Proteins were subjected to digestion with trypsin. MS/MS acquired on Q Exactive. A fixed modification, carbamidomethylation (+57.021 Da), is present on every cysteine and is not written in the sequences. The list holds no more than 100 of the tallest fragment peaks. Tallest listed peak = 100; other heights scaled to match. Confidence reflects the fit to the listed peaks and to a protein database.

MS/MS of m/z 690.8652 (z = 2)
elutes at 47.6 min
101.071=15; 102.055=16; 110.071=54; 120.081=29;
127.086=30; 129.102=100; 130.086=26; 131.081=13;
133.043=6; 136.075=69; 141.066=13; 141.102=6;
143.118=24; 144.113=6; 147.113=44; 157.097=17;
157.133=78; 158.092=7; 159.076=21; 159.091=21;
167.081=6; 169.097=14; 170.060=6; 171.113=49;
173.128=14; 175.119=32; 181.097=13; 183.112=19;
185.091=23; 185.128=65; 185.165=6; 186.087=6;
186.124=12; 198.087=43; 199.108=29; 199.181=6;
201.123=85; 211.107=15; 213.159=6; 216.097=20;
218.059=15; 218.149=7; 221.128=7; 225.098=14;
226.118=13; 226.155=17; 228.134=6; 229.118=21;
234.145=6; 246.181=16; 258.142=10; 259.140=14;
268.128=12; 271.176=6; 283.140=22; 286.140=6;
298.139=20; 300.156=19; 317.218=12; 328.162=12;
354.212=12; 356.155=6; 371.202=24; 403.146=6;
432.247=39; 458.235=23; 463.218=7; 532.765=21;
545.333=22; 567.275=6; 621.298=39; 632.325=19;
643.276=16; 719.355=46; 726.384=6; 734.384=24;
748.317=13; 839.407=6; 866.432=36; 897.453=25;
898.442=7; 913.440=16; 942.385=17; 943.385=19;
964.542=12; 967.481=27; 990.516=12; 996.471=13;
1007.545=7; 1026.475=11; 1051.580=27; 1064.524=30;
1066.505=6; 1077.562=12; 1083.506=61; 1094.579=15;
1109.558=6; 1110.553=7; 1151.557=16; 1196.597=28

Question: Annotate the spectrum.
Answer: 147.113 is y_1 | 234.145 is y_2 | 371.202 is y_3 | 458.235 is y_4 | 621.298 is y_5 | 734.384 is y_6 | 897.453 is y_7 | 1026.475 is y_8 | 1083.506 is y_9 | 1196.597 is y_10 | 185.128 is b_2 | 129.102 is y_1-H2O | 130.086 is y_1-NH3 | 157.133 is a_2 | 300.156 is internal-IGE | 463.218 is internal-IGEY | 102.055 is Imm-E | 110.071 is Imm-H | 136.075 is Imm-Y

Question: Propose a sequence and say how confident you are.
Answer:
- AIIGEYIYSHSK [99%]